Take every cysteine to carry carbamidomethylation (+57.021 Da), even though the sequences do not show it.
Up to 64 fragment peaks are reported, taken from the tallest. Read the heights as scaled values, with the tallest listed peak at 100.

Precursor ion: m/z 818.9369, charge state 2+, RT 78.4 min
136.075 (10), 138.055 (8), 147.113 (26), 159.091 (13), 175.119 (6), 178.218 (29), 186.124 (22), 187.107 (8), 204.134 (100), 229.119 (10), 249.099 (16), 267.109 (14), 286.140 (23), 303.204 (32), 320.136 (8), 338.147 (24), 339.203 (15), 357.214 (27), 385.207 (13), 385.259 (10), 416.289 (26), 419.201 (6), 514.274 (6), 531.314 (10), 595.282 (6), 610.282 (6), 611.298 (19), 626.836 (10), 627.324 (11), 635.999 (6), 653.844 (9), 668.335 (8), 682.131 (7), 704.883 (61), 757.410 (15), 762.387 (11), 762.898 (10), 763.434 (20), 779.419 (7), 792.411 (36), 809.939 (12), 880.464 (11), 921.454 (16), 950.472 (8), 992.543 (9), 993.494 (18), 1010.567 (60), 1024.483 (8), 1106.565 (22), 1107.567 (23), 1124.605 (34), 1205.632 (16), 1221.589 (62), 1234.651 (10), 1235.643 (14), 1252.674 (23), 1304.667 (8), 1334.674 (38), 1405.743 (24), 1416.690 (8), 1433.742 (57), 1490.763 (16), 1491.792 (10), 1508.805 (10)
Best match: LDGVQNPRPEDLVGK (99%)
Formula: C70H117N21O24; Calculated monoisotopic mass: 1635.8580 Da; Precursor mass error: +0.7 ppm; Share of listed intensity explained: 69%; Bond coverage: 12 of 14; Observed mass: 1635.859 Da
Ion assignments: 147.113 -> y1 | 186.124 -> y2-H2O | 187.107 -> y2-NH3 | 204.134 -> y2 | 229.119 -> b2 | 286.140 -> b3 | 303.204 -> y3 | 357.214 -> a4 | 385.207 -> b4 | 416.289 -> y4 | 531.314 -> y5 | 595.282 -> int PRPED | 610.282 -> b6-NH3 | 611.298 -> b11++ | 626.836 -> y11++ | 704.883 -> y13++ | 757.410 -> y7 | 762.387 -> y14++ | 809.939 -> precursor-H2O++ | 880.464 -> b8 | 992.543 -> y9-H2O | 1010.567 -> y9 | 1106.565 -> b10 | 1107.567 -> b10 isotope | 1124.605 -> y10 | 1221.589 -> b11 | 1234.651 -> y11-H2O | 1235.643 -> y11-NH3 | 1252.674 -> y11 | 1334.674 -> b12 | 1405.743 -> a13 | 1433.742 -> b13 | 1490.763 -> b14

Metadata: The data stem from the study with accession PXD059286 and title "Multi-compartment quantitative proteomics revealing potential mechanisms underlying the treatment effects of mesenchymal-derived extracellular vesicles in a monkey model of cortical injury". Material from Macaca mulatta was analysed. The sample: material: depleted plasma; health: cortical injury of primary motor cortex; time: 14 days after injury (before second infusion). The peptides result from digestion with trypsin. Note that the data were acquired on Orbitrap Fusion Lumos with HCD fragmentation.